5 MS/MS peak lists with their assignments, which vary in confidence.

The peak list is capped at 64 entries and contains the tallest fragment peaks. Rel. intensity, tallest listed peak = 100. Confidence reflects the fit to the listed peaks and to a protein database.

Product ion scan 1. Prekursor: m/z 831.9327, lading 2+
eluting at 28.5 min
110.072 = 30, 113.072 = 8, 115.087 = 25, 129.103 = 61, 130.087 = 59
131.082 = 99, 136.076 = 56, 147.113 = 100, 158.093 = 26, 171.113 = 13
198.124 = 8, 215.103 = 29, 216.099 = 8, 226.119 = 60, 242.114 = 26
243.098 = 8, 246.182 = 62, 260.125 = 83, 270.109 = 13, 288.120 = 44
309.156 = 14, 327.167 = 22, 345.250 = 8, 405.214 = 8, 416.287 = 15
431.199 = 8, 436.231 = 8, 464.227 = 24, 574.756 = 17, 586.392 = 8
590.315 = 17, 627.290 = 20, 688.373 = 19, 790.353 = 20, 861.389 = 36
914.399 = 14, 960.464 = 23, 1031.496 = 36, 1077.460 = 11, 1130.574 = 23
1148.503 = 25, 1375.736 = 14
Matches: {"(cam)-TEPQTHYYAVAVVK": "leaning, 65%", "TE(cam)PQTHYYAVAVVK": "doubtful, 5%"}
The doubt is over which residue is modified.
Peak assignments (top candidate):
147.11,y1
246.18,y2
345.25,y3
416.29,y4
586.39,y6
1375.74,y12
688.37,y12 2+
288.12,b2
914.40,b7
1077.46,b8
1148.50,b9
574.76,b9 2+
129.10,y1-H2O
130.09,y1-NH3
270.11,b2-H2O
131.08,a1
260.13,a2
171.11,int AV
198.12,int PQ-CO
226.12,int PQ
309.16,int PQT-H2O
327.17,int PQT
405.21,int YAVA
464.23,int PQTH
627.29,int PQTHY
790.35,int PQTHYY
110.07,immonium H
136.08,immonium Y

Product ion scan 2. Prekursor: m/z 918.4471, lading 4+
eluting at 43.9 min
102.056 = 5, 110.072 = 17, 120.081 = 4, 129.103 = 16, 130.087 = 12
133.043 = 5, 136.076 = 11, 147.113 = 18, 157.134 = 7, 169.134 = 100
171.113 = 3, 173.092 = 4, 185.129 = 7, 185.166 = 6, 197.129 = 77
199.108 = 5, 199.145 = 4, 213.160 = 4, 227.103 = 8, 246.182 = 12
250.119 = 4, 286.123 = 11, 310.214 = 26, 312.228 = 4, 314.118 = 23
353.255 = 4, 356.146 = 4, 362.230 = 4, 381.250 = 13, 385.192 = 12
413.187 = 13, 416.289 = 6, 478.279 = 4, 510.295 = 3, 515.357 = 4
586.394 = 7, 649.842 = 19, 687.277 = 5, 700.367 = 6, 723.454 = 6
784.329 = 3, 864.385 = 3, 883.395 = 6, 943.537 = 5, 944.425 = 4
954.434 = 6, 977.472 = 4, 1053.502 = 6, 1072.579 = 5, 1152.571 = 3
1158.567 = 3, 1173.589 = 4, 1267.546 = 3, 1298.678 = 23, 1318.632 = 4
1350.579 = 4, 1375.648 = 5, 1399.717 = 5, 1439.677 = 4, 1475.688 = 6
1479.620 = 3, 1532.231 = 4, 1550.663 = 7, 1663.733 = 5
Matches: {"C(pyrocam)GLVPVLAENYETRPGSAC(cam)VDTPEEGYHAVAVVK": "tentative, 40%"}
Peak assignments:
147.11,y1
246.18,y2
416.29,y4
515.36,y5
586.39,y6
723.45,y7
362.23,y7 2+
943.54,y9
1072.58,y10
1298.68,y12
649.84,y12 2+
1399.72,y13
700.37,y13 2+
1439.68,y26 2+
314.12,b3
413.19,b4
129.10,y1-H2O
130.09,y1-NH3
286.12,a3
385.19,a4
310.21,int LVP
356.15,int PEE
381.25,int PVLA
510.30,int PVLAE
102.06,immonium E
110.07,immonium H
133.04,immonium C(cam)
136.08,immonium Y

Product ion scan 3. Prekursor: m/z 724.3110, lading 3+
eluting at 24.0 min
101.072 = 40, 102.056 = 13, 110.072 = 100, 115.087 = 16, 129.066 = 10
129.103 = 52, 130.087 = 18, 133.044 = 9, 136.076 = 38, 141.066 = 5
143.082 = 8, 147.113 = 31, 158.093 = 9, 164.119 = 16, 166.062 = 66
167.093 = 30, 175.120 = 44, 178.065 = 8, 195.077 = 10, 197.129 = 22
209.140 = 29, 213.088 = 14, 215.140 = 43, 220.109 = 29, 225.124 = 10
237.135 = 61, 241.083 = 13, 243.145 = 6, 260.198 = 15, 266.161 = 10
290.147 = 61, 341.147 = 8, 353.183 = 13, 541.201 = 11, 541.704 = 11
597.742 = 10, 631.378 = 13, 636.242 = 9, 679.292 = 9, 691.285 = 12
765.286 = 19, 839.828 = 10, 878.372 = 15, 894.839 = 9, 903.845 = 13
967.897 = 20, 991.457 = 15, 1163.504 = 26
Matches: {"VHKEC(cam)C(cam)H(cam)GDLLEC(cam)ADDR": "leaning, 65%"}
Peak assignments:
175.12,y1
290.15,y2
636.24,y5
765.29,y6
878.37,y7
991.46,y8
1163.50,y10
679.29,y11 2+
903.85,y14 2+
967.90,y15 2+
691.29,y16 3+
237.14,b2
158.09,y1-NH3
894.84,y14-H2O 2+
209.14,a2
266.16,int HK
102.06,immonium E
110.07,immonium H
133.04,immonium C(cam)

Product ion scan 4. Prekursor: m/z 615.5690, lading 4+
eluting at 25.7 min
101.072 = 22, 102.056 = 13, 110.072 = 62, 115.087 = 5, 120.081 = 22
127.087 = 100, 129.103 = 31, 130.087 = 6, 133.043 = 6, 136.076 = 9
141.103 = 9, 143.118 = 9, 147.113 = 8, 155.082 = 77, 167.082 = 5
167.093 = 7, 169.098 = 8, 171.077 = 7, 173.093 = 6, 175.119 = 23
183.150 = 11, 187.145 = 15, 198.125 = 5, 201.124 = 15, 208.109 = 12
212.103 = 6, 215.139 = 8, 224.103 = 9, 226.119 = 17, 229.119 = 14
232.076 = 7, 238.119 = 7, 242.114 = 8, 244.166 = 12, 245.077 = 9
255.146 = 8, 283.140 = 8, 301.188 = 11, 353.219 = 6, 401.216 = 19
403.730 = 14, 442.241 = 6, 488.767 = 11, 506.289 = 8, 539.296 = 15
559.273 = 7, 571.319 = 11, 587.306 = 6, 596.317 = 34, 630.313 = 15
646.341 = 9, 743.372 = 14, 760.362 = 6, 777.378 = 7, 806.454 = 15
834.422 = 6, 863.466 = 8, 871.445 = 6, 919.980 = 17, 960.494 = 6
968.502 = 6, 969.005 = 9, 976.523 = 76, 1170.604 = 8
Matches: {"GPAGPSGPPGKDGTLGHP(ox)GPIGPP(ox)GPR": "leaning, 70%"}
Peak assignments:
175.12,y1
442.24,y4
539.30,y5
596.32,y6
806.45,y8
403.73,y8 2+
976.52,y10
488.77,y10 2+
1170.60,y12
919.98,y19 2+
968.50,y20 2+
155.08,b2
226.12,b3
283.14,b4
255.15,y2-NH3
208.11,b3-H2O
127.09,a2
198.13,a3
141.10,int PA-CO
169.10,int PA
171.08,int P(ox)G
187.15,int TL-CO
215.14,int TL
224.10,int GPS-H2O
242.11,int GPS
110.07,immonium H
969.01,y20 2+ iso1

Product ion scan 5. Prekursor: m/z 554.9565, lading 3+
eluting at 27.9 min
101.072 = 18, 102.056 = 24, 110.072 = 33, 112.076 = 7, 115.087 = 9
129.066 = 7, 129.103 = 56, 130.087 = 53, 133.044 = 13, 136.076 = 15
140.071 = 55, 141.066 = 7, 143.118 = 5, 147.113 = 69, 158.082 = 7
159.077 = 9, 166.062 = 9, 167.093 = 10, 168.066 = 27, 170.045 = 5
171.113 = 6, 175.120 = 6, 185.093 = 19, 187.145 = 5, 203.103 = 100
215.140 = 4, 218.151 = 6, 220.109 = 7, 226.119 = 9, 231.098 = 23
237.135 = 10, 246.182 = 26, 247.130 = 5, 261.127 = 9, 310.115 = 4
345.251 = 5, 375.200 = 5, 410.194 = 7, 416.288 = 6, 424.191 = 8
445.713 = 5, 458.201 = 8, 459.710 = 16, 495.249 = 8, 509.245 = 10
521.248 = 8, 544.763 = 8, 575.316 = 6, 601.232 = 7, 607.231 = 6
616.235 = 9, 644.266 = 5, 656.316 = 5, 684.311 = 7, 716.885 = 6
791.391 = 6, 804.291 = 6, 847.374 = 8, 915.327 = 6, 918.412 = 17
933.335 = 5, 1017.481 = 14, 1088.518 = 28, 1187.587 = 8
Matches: {"TEPQTH(cam)YYAVAVVK": "doubtful, 30%"}
Peak assignments:
147.11,y1
246.18,y2
345.25,y3
416.29,y4
716.89,y12 2+
231.10,b2
129.10,y1-H2O
130.09,y1-NH3
203.10,a2
521.25,int PQTH(cam)
684.31,int PQTH(cam)Y
847.37,int PQTH(cam)YY
101.07,immonium Q
102.06,immonium E
110.07,immonium H
136.08,immonium Y

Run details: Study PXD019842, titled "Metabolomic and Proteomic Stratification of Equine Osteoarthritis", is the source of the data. The sample derives from Equus caballus. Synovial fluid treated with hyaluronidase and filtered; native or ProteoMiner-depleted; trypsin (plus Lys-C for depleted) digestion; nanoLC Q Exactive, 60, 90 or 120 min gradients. Proteins were proteolysed with trypsin. The data come from Q Exactive.